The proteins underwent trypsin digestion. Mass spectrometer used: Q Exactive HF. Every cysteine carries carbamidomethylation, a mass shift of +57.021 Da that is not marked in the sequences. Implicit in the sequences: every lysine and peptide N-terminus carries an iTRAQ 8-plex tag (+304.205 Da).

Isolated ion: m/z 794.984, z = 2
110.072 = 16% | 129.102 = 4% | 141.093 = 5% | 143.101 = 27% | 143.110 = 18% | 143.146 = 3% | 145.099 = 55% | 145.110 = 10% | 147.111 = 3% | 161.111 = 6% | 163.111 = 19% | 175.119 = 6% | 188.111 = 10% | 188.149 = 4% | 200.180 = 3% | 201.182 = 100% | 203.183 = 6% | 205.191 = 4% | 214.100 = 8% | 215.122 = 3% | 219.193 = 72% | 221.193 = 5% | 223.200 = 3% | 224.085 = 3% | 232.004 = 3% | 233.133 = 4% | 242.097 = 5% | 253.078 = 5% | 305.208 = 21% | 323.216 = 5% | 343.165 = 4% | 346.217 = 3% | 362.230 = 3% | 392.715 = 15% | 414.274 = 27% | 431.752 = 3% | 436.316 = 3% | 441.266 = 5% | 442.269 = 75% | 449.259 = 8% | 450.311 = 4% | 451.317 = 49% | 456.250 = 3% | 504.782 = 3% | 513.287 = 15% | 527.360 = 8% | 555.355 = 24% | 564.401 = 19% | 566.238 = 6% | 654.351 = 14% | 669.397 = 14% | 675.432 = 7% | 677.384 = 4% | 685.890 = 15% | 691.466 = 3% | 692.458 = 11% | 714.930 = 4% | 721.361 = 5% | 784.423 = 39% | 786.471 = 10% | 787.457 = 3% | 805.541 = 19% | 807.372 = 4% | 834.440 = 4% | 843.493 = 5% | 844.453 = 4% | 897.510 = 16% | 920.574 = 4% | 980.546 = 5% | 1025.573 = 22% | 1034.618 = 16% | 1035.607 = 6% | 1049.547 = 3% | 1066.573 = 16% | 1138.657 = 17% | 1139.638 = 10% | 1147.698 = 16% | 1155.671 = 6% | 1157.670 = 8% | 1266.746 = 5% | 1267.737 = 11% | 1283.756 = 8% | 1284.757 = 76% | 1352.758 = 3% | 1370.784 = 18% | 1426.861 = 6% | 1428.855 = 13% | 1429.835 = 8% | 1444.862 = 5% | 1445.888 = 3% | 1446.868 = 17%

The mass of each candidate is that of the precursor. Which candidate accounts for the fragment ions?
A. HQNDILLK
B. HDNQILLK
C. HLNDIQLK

C, i.e. HLNDIQLK.

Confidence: 99%
Marked peaks: 110.072 is imm(H); 392.715 is b4(2+); 414.274 is a1; 442.269 is b1; 449.259 is b5(2+); 451.317 is y1; 504.782 is b6-NH3(2+); 513.287 is b6(2+); 527.360 is a2; 555.355 is b2; 564.401 is y2; 669.397 is b3; 675.432 is y3-NH3; 692.458 is y3; 784.423 is b4; 786.471 is prec-NH3(2+); 805.541 is y4; 897.510 is b5; 920.574 is y5; 1025.573 is b6; 1034.618 is y6; 1138.657 is b7; 1147.698 is y7